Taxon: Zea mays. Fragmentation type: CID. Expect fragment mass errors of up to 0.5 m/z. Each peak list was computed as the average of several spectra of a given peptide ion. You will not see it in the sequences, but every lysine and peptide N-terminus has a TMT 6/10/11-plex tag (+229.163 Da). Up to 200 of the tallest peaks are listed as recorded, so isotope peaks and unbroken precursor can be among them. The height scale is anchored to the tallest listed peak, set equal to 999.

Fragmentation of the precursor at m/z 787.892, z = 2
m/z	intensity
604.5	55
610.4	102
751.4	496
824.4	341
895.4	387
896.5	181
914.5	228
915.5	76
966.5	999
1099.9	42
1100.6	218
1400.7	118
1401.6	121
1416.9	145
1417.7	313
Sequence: EHIAAYGEGNER
How sure: very high
Molecular formula: C64[13C]4H104N19[15N]O23; Calculated monoisotopic mass: 1573.7688 Da; Bonds covered: 6 of 11
Ions assigned: y9 at 966.5, b5 at 751.4, y8 at 895.4, y7 at 824.4, b6 at 914.5, b8 at 1100.6, b11 13C at 1401.6, b11 at 1400.7, b6 13C at 915.5